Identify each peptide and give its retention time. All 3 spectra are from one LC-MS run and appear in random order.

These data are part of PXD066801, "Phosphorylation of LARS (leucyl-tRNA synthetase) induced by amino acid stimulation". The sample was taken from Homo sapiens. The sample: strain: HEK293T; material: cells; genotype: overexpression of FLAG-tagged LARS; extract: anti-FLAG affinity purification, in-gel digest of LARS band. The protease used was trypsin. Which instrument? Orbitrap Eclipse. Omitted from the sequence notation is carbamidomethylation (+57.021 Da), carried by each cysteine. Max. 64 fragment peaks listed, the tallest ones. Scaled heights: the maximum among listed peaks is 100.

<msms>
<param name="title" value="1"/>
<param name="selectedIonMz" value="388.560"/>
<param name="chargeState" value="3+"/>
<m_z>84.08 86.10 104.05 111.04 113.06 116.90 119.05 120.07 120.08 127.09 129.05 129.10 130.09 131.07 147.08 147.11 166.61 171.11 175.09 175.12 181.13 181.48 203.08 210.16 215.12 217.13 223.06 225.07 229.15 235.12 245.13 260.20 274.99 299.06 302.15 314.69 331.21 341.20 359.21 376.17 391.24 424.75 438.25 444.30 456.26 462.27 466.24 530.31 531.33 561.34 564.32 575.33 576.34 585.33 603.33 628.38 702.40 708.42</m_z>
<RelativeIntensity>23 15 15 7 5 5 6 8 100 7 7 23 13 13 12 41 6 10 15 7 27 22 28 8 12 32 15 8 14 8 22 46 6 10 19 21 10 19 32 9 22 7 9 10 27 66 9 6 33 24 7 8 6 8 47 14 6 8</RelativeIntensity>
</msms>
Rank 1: KVMPFVAMIK
Est. probability: 99%
Assigned peaks: 120.08 (immonium F), 462.27 (y4), 603.33 (b5), 260.20 (y2), 147.11 (y1), 217.13 (internal PF-CO), 359.21 (b3), 203.08 (internal AM), 456.26 (b4), 561.34 (y5), 84.08 (immonium K-NH3), 129.10 (y1-H2O), 245.13 (internal PF), 391.24 (y3), 341.20 (b3-H2O), 302.15 (internal VAM), 175.09 (internal AM-CO), 104.05 (immonium M), 86.10 (immonium L/I), 130.09 (y1-NH3), 171.11 (internal VA), 438.25 (b4-H2O), 376.17 (internal MPF), 210.16 (b2-H2O), 585.33 (b5-H2O), 708.42 (y6), 702.40 (b6)
Retention time: 73.9 min

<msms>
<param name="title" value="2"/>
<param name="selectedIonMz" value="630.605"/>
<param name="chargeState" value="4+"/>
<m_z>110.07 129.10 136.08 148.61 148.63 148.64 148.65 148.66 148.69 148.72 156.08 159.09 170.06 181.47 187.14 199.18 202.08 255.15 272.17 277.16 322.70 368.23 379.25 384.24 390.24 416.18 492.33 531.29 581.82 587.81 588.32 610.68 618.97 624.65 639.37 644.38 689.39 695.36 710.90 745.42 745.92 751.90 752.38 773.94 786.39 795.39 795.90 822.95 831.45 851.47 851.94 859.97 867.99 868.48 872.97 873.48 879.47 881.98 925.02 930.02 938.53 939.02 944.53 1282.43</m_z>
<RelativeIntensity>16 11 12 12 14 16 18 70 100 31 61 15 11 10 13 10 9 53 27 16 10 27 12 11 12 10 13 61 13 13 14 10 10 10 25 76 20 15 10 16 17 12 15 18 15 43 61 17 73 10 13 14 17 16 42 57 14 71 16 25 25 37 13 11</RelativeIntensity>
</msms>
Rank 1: KIHLTENGIRVDIGDTIIYLVH
Est. probability: 99%
Assigned peaks: 644.38 (y5), 831.45 (b15²⁺), 881.98 (b16²⁺), 531.29 (y4), 156.08 (y1), 873.48 (b16-NH3²⁺), 255.15 (y2), 872.97 (b16-H2O²⁺), 939.02 (b17²⁺ M+1), 368.23 (y3), 938.53 (b17²⁺), 930.02 (b17-NH3²⁺), 773.94 (b14²⁺), 822.95 (b15-NH3²⁺), 745.92 (b13²⁺ M+1), 277.16 (internal IY), 110.07 (immonium H), 745.42 (b13²⁺), 588.32 (b16³⁺), 492.33 (b4), 379.25 (b3), 390.24 (internal IIY), 136.08 (immonium Y), 322.70 (y5²⁺)
Retention time: 115.3 min

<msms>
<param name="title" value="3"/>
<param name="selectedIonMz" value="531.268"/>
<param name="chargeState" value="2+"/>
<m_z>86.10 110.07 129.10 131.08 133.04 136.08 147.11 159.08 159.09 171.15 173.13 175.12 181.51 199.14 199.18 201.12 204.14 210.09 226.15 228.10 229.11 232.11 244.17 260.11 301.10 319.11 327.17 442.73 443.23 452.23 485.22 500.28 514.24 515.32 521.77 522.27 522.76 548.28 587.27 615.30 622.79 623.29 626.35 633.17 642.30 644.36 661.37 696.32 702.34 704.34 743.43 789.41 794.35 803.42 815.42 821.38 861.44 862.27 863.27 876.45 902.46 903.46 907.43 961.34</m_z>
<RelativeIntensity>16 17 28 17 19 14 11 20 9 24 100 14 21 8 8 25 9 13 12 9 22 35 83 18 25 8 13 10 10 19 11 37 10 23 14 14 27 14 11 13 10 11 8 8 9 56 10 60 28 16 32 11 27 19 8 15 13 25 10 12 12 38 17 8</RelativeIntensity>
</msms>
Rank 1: GTCVEGTIPK
Est. probability: 99%
Assigned peaks: 244.17 (y2), 644.36 (y6), 903.46 (y8), 743.43 (y7), 129.10 (y1-H2O), 522.76 (parent-NH3²⁺), 301.10 (b3-H2O), 515.32 (y5), 159.08 (b2), 133.04 (immonium C(cam)), 452.23 (y8²⁺), 131.08 (a2), 86.10 (immonium L/I), 226.15 (y2-H2O), 147.11 (y1), 443.23 (y8-H2O²⁺), 626.35 (y6-H2O), 319.11 (b3)
Retention time: 30.4 min